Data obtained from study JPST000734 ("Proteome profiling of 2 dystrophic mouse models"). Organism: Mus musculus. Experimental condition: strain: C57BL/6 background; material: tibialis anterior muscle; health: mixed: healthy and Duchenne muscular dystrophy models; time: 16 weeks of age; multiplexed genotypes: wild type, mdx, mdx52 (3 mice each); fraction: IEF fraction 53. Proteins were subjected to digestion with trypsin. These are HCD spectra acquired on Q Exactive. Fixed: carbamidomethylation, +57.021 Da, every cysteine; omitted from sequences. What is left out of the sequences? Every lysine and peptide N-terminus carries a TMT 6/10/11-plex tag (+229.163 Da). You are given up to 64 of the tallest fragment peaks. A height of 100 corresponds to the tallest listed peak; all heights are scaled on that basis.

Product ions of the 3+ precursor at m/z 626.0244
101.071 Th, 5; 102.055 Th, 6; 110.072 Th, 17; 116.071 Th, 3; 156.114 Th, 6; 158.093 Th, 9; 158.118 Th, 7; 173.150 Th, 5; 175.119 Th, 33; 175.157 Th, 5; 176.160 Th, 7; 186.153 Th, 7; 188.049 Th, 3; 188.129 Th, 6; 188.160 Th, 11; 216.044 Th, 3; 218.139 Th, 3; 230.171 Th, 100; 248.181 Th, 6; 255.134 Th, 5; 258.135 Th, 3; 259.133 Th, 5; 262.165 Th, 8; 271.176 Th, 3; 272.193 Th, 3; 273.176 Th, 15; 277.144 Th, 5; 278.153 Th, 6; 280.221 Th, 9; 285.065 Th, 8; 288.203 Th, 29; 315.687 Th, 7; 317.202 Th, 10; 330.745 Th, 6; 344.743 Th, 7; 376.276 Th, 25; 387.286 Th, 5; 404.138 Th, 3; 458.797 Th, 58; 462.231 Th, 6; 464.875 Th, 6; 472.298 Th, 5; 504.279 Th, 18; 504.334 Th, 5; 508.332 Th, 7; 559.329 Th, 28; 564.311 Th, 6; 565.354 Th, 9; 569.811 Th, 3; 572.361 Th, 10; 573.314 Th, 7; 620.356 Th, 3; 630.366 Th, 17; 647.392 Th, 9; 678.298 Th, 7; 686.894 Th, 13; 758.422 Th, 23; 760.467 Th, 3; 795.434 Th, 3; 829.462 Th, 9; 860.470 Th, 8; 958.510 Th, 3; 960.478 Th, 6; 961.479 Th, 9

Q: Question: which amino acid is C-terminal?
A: Arginine [R].

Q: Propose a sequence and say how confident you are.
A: KTLDVNQDSELR
Probability correct: 99%

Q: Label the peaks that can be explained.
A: 101.071 (imm(Q)) | 102.055 (imm(E)) | 158.093 (y1-NH3) | 175.119 (y1) | 230.171 (intact tag) | 271.176 (y2-NH3) | 288.203 (y2) | 344.743 (b2^2+) | 458.797 (b4^2+) | 504.279 (y4) | 508.332 (b5^2+) | 565.354 (b6^2+) | 686.894 (b8^2+) | 960.478 (y8)

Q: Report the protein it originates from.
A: Protein S100-A13 (S100a13, P97352), residues 61 to 72.